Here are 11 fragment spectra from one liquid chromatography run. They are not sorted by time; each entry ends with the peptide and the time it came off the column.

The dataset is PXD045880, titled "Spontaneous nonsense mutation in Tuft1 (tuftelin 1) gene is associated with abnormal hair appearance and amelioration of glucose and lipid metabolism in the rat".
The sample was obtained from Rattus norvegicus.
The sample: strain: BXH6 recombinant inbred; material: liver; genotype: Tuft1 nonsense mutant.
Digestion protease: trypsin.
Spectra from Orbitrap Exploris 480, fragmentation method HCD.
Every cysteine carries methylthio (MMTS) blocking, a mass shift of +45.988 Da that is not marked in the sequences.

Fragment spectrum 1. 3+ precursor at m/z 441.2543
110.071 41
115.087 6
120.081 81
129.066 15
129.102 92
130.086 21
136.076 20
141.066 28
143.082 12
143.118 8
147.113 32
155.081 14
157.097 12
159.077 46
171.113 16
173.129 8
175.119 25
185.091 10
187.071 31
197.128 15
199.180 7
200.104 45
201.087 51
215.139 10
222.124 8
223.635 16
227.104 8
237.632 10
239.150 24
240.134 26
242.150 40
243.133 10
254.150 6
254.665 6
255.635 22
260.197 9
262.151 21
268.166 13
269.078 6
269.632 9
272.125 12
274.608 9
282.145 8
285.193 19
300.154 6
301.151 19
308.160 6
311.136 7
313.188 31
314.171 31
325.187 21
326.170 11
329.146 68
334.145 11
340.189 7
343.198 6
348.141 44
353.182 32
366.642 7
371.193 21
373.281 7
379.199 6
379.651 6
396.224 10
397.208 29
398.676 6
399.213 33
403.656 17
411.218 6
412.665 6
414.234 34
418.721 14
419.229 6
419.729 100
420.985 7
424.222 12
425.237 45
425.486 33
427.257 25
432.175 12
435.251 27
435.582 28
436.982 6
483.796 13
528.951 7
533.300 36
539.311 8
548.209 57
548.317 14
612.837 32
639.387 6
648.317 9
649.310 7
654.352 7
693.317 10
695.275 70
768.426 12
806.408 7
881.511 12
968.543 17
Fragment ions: y1 +K (147.113); y2 +I (260.197); y3 +I (373.281); y5 +EH (639.387); y6 +E (768.426); y7 +L (881.511); y8 +S (968.543); y9++ +P (533.300); y1-H2O (129.102); y1-NH3 (130.086); b2-H2O (239.150); b2-NH3 (240.134); b2-H2O++ (120.081); b4-NH3 (424.222); precursor-H2O+++ (435.251); precursor-NH3+++ (435.582); imm(H) (110.071)
Sequence: QKPSLEEHIIK (prob. 99%)
Elution time: 30.3 minutes

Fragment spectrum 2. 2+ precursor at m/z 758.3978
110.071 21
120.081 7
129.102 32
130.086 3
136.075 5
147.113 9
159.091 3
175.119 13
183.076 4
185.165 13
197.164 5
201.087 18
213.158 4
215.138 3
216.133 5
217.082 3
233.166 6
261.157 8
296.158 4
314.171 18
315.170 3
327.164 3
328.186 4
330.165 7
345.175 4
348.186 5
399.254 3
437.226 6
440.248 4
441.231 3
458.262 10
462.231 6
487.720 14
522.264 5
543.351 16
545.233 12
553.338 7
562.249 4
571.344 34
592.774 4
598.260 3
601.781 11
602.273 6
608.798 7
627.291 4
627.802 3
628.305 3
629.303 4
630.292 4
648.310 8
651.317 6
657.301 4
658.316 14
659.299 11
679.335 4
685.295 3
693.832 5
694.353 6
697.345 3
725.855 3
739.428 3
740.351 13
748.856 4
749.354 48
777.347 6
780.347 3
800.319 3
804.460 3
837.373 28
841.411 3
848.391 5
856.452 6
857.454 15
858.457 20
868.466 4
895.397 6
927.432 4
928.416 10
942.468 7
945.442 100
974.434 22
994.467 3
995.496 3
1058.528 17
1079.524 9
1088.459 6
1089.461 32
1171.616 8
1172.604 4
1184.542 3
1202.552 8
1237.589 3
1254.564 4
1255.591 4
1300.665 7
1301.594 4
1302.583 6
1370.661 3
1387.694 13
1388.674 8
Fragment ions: y1 +K (147.113); y2 +N (261.157); y3 +S (348.186); y4 +N (462.231); y5 +W (648.310); y6 +E (777.347); y7 +A (848.391); y8 +P (945.442); y9 +L (1058.528); y10 +L (1171.616); y11 +E (1300.665); y12 +S (1387.694); y12++ (694.353); b2 +KS (216.133); b3 +E (345.175); b4 +L (458.262); b5 +L (571.344); b7 +PA (739.428); b8 +E (868.466); y1-H2O (129.102); y1-NH3 (130.086); y5-H2O (630.292); y8-H2O (927.432); y8-NH3 (928.416); y12-NH3 (1370.661); b3-H2O (327.164); b4-H2O (440.248); b4-NH3 (441.231); b5-H2O (553.338); a5 (543.351); int SEL (330.165); int PAEWN (598.260); int PAEWNS (685.295); imm(W) (159.091)
Sequence: KSELLPAEWNSNK (prob. 99%)
Probable co-eluting peptide: EALIDHGEEFAER, charge 2, m/z 758.36; its peaks: y1 (175.119); b2 (201.087); b3 (314.171); y4 (522.264); y6 (780.347); y7 (837.373); y8 (974.434); y9 (1089.461); y10 (1202.552)
Elution time: 50.3 minutes

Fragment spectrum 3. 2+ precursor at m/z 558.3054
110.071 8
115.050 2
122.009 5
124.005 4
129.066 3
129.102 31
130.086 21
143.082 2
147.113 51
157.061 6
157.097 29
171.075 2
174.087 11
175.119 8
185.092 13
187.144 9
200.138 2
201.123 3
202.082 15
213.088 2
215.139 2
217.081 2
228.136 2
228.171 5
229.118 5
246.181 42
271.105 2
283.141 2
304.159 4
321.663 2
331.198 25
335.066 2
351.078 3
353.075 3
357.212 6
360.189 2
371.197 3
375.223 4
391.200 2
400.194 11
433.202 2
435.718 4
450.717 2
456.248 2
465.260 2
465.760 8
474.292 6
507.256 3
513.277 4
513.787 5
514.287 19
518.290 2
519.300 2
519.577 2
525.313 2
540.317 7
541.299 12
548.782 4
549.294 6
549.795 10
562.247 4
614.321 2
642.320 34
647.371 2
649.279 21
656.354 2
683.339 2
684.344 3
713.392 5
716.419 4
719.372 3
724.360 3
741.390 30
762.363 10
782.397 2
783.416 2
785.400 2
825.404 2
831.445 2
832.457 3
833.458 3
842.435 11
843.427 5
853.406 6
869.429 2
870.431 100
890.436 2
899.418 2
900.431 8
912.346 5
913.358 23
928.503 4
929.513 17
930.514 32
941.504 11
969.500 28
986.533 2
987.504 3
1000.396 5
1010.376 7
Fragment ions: y1 +K (147.113); y2 +V (246.181); y3 +E (375.223); y4 +V (474.292); y6 +LE (716.419); y7 +D (831.445); b3 +RQD (400.194); b4 +L (513.277); b5 +E (642.320); b5++ (321.663); b6 +V (741.390); b6++ (371.197); b7 +E (870.431); b7++ (435.718); b8 +V (969.500); y1-H2O (129.102); y1-NH3 (130.086); y2-H2O (228.171); y3-H2O (357.212); b6-NH3 (724.360); b7-NH3 (853.406); a5 (614.321); a6 (713.392); a7 (842.435); a8 (941.504); precursor-NH3++ (549.795); int DL-CO (201.123); int DL (229.118)
Sequence: RQDLEVEVK (prob. 99%)
Elution time: 30.5 minutes

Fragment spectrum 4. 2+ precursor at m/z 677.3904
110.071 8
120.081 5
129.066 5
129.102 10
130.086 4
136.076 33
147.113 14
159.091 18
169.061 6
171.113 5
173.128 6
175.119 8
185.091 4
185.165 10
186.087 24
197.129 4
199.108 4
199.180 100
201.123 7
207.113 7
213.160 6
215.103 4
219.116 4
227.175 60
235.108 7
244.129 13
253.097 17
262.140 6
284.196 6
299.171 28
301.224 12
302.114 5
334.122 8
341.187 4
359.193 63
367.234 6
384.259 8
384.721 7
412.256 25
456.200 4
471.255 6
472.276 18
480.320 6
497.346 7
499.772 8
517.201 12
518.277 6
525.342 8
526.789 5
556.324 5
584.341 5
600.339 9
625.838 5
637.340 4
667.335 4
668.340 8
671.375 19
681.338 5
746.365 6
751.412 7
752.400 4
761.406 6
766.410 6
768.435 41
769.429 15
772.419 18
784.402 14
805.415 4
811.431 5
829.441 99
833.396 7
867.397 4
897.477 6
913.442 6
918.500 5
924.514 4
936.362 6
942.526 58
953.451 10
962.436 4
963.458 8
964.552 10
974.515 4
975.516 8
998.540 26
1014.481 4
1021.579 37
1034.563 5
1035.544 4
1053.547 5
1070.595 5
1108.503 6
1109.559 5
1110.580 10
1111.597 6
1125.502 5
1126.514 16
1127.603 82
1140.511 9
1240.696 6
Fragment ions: y1 +K (147.113); y2 +D (262.140); y3 +P (359.193); y4 +L (472.276); y5 +Q (600.339); y6 +A (671.375); y7 +T (772.419); y8 +G (829.441); y9 +L (942.526); y10 +Q (1070.595); y11 +G (1127.603); y12 +L (1240.696); b2 +LL (227.175); b3 +G (284.196); b4 +Q (412.256); b5 +L (525.342); y1-H2O (129.102); y1-NH3 (130.086); y2-H2O (244.129); y3-H2O (341.187); y8-H2O (811.431); y9-H2O (924.514); y10-NH3 (1053.547); y10-H2O++ (526.789); y11-NH3 (1110.580); a2 (199.180); a4 (384.259); a5 (497.346); int LG (171.113); int GQ (186.087); int LGQ (299.171)
Sequence: LLGQLGTAQLPDK (prob. 99%)
Elution time: 69.4 minutes

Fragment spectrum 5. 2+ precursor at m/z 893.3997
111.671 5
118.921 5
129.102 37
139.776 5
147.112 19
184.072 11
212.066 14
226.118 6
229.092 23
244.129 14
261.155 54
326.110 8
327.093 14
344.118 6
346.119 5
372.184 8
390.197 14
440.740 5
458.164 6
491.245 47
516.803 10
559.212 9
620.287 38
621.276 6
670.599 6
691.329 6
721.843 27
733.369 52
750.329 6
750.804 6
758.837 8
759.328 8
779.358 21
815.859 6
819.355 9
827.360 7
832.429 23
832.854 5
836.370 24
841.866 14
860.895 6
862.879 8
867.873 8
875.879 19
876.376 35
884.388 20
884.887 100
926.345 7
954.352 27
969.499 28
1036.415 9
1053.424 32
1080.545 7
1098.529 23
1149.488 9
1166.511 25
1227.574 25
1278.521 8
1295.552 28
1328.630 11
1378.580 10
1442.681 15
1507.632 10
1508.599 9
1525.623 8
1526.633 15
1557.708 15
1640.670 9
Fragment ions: y1 +K (147.112); y2 +N (261.155); y3 +E (390.197); y4 +T (491.245); y5 +E (620.287); y6 +L (733.369); y7 +V (832.429); y8 +H (969.499); y9 +E (1098.529); y10 +E (1227.574); y11 +T (1328.630); y12 +N (1442.681); y12++ (721.843); y13 +D (1557.708); y13++ (779.358); y14++ +N (836.370); b2 +NN (229.092); b3 +D (344.118); b4 +N (458.164); b5 +T (559.212); b8 +EEH (954.352); b9 +V (1053.424); b10 +L (1166.511); b11 +E (1295.552); b13 +TE (1525.623); y1-H2O (129.102); y2-NH3 (244.129); y3-H2O (372.184); y9-H2O (1080.545); y14-H2O++ (827.360); b2-NH3 (212.066); b3-H2O (326.110); b3-NH3 (327.093); b9-NH3 (1036.415); b10-NH3 (1149.488); b11-NH3 (1278.521); b12-H2O (1378.580); b13-H2O (1507.632); b13-NH3 (1508.599); precursor-H2O++ (884.388); precursor-NH3++ (884.887)
Sequence: NNDNTEEHVLETENK (prob. 99%)
Elution time: 29.7 minutes

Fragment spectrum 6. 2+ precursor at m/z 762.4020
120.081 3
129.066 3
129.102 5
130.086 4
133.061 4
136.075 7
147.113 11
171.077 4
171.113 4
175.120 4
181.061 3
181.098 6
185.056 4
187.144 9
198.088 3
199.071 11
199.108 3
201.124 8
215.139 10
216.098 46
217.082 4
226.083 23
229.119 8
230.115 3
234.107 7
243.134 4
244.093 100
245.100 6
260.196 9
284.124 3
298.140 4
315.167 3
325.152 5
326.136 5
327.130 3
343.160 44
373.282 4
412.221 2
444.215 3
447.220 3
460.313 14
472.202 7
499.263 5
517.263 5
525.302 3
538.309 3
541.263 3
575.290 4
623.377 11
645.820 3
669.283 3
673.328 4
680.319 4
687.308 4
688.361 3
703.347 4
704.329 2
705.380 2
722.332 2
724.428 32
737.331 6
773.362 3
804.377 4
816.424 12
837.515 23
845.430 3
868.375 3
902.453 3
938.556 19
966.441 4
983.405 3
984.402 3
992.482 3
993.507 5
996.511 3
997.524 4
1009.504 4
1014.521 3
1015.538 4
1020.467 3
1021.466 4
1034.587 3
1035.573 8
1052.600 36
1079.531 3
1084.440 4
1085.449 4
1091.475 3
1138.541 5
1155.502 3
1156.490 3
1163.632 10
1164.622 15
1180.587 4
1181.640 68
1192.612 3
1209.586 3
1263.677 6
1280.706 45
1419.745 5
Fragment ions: y1 +K (147.113); y2 +L (260.196); y3 +L (373.282); y4 +S (460.313); y5 +Y (623.377); y6 +T (724.428); y7 +I (837.515); y8 +T (938.556); y9 +N (1052.600); y10 +E (1181.640); y11 +V (1280.706); y12++ +E (705.380); b2 +NE (244.093); b3 +V (343.160); b4 +E (472.202); y1-H2O (129.102); y1-NH3 (130.086); y9-H2O (1034.587); y9-NH3 (1035.573); y10-H2O (1163.632); y10-NH3 (1164.622); y11-NH3 (1263.677); b2-H2O (226.083); b3-H2O (325.152); b3-NH3 (326.136); b6-H2O (669.283); a2 (216.098); a3 (315.167); int TI-CO (187.144); int SL (201.124); int TI (215.139); int EV (229.119); imm(Y) (136.075)
Sequence: NEVENTITYSLLK (prob. 99%)
Probable co-eluting peptide: ELAAEDEQVFLMK, charge 2, m/z 761.88; its peaks: b2 (243.134); y4 (538.309); y8 (1009.504); y9 (1138.541); y10 (1209.586)
Elution time: 82.8 minutes

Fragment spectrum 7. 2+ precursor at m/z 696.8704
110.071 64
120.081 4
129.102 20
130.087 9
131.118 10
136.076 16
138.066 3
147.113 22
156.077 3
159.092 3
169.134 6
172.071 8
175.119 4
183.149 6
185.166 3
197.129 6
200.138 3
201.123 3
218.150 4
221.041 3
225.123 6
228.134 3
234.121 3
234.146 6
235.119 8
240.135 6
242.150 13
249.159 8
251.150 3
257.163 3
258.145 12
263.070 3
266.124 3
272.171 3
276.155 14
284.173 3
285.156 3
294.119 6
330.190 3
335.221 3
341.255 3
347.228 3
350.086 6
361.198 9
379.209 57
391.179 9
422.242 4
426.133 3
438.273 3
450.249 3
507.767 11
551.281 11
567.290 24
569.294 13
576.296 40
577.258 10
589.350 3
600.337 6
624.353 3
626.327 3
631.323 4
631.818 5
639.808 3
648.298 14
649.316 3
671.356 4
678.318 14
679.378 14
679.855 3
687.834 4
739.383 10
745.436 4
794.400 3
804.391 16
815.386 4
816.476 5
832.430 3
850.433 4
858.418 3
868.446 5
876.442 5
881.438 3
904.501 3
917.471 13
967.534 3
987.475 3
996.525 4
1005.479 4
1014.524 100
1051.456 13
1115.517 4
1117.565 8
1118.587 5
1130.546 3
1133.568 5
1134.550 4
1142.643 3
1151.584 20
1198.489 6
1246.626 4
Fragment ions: y1 +K (147.113); y2 +E (276.155); y3 +D (391.179); y4 +W (577.258); y5 +A (648.298); y7 +GV (804.391); y8 +L (917.471); y9 +P (1014.524); y9++ (507.767); y10 +H (1151.584); y10++ (576.296); b2 +LQ (242.150); b3 +H (379.209); b5 +PL (589.350); b7 +GV (745.436); b8 +A (816.476); b11 +WDE (1246.626); y1-H2O (129.102); y1-NH3 (130.087); y2-H2O (258.145); y10-H2O (1133.568); y10-NH3 (1134.550); y10-H2O++ (567.290); y11-H2O++ (631.323); y11-NH3++ (631.818); b2-NH3 (225.123); b3-H2O (361.198); int GVA (228.134); int HP (235.119); int QH (266.124); int PLGVA (438.273); int PLGVAW (624.353); imm(H) (110.071); imm(W) (159.092)
Sequence: LQHPLGVAWDEK (prob. 99%)
Elution time: 50.5 minutes

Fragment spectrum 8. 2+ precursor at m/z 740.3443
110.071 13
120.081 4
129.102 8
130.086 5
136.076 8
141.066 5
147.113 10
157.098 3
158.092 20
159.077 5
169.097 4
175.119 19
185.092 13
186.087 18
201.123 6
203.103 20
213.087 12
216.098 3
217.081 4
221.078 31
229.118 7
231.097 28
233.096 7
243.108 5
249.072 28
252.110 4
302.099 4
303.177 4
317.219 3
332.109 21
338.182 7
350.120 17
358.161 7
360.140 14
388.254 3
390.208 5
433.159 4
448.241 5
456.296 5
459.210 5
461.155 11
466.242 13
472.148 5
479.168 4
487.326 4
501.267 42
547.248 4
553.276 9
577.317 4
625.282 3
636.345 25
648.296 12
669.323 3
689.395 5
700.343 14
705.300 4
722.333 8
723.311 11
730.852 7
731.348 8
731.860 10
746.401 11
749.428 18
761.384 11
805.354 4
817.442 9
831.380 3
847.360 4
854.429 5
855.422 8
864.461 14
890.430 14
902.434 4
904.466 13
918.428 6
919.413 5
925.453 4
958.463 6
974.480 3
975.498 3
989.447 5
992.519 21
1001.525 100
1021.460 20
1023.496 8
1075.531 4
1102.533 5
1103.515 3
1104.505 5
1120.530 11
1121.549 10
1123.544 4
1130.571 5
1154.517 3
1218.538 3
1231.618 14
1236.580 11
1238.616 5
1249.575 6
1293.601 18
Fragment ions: y1 +R (175.119); y2 +Q (303.177); y4 +DE (547.248); y5 +T (648.296); y6 +L (761.384); y7 +E (890.430); y8 +M (1021.460); y9 +V (1120.530); y10 +E (1249.575); y10++ (625.282); b2 +TE (231.097); b3 +E (360.140); b4 +V (459.210); y1-NH3 (158.092); y9-H2O (1102.533); y9-NH3 (1103.515); b2-H2O (213.087); a2 (203.103); int EEV (358.161)
Sequence: TEEVMELTDEQR (prob. 90%)
Elution time: 54.0 minutes

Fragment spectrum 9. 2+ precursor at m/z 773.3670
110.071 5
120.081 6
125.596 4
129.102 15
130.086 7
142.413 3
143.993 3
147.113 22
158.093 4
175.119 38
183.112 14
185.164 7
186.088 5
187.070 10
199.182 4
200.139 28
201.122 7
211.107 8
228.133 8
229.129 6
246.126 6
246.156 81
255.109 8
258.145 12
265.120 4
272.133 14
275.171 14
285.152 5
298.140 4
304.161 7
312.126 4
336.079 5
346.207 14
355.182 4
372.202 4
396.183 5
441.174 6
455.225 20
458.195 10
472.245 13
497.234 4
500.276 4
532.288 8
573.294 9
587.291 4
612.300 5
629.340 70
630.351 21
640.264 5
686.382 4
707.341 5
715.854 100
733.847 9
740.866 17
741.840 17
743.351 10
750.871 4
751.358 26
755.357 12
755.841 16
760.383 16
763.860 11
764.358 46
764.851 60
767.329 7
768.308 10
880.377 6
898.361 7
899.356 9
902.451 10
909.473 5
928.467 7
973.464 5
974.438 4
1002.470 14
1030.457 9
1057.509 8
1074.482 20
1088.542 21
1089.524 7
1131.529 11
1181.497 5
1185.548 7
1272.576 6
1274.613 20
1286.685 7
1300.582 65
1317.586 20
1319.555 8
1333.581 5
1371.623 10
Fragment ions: y1 +R (175.119); y2 +A (246.156); y4 +PE (472.245); y5 +T (573.294); y6 +L (686.382); y8 +ES (902.451); y9 +W (1088.542); y11 +GE (1274.613); y12++ +R (715.854); b2 +DR (272.133); b4 +GE (458.195); b9 (1074.482); b11 +PE (1300.582); b12 +A (1371.623); y1-NH3 (158.093); y2-NH3 (229.129); y4-NH3 (455.225); y12-NH3++ (707.341); b2-NH3 (255.109); b3-NH3 (312.126); b4-NH3 (441.174); a11 (1272.576); precursor-H2O++ (764.358); precursor-NH3++ (764.851); int SL-H2O (183.112); int GE (187.070); int SL (201.122); int PEA (298.140)
Sequence: DRGEWESLTPEAR (prob. 99%)
Elution time: 54.8 minutes

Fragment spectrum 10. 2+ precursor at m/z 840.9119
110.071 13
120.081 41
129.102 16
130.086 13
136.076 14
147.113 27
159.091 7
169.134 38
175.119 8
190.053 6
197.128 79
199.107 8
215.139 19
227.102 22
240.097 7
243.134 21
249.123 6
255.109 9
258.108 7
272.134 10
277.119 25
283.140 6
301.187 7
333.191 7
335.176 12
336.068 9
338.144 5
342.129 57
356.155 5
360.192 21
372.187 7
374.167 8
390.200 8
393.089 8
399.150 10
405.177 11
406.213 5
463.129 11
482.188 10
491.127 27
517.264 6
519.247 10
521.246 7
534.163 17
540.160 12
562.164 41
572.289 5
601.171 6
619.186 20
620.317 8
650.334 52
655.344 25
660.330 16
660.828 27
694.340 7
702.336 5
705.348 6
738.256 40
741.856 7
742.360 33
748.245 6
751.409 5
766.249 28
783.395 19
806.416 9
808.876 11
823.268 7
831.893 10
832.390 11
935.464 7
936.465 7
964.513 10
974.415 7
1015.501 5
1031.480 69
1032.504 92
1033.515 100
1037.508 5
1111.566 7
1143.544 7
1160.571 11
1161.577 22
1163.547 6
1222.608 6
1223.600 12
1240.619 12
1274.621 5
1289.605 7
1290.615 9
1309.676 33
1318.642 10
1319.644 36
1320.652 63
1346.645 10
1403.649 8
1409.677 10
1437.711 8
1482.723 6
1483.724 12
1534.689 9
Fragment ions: y1 +K (147.113); y3 +GM (335.176); y4 +A (406.213); y6 +PF (650.334); y13 (1409.677); y13++ (705.348); y14++ +R (783.395); b2 +DR (272.134); b9 (1031.480); b12 +PFA (1346.645); b13 +G (1403.649); b13++ (702.336); b14 +M (1534.689); y1-H2O (129.102); y1-NH3 (130.086); b2-NH3 (255.109); a12 (1318.642); precursor-H2O++ (831.893); precursor-NH3++ (832.390); imm(F) (120.081); imm(Y) (136.076)
Sequence: DRPPSSIYDPFAGMK (prob. 99%)
Elution time: 79.1 minutes

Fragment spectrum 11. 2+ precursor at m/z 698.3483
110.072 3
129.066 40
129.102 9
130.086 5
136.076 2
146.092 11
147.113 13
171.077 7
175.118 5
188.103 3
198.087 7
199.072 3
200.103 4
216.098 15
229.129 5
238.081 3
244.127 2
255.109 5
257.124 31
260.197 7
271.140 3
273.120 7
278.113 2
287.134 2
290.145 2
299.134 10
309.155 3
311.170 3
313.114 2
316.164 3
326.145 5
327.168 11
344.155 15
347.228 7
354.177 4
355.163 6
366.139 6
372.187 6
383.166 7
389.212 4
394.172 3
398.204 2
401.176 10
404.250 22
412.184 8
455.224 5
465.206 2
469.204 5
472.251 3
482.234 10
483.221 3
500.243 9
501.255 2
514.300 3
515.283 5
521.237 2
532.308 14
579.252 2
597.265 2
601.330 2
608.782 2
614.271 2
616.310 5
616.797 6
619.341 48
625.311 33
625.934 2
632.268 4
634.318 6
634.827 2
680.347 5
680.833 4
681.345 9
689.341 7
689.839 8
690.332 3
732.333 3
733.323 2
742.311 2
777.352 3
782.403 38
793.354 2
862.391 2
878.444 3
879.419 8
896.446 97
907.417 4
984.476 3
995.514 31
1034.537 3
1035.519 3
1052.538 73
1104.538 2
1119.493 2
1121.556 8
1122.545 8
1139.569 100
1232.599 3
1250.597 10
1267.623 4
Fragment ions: y1 +K (147.113); y2 +L (260.197); y3 +S (347.228); y4 +G (404.250); y5 +Q (532.308); y6 +S (619.341); y7 +Y (782.403); y8 +N (896.446); y9 +V (995.514); y10 +G (1052.538); y11 +S (1139.569); y12 +Q (1267.623); y12++ (634.318); b2 +GA (129.066); b3 +Q (257.124); b4 +S (344.155); b5 +G (401.176); b6 +V (500.243); b8 +NY (777.352); y1-H2O (129.102); y1-NH3 (130.086); y5-H2O (514.300); y5-NH3 (515.283); y6-H2O (601.330); y8-H2O (878.444); y8-NH3 (879.419); y11-H2O (1121.556); y11-NH3 (1122.545); y12-NH3 (1250.597); y12-H2O++ (625.311); b4-H2O (326.145); b5-H2O (383.166); b6-H2O (482.234); b6-NH3 (483.221); b7-NH3 (597.265); a3 (229.129); a4 (316.164); a6 (472.251); precursor-H2O++ (689.341); precursor-NH3++ (689.839); int QS-CO (188.103); int QS-H2O (198.087); int AQ (200.103); int QS (216.098); int SGV (244.127); int QSG-H2O (255.109); int GVN (271.140); int QSG (273.120); int NY (278.113); int AQS (287.134); int QSGV (372.187); imm(Y) (136.076)
Sequence: GAQSGVNYSQGSLK (prob. 99%)
Elution time: 32.4 minutes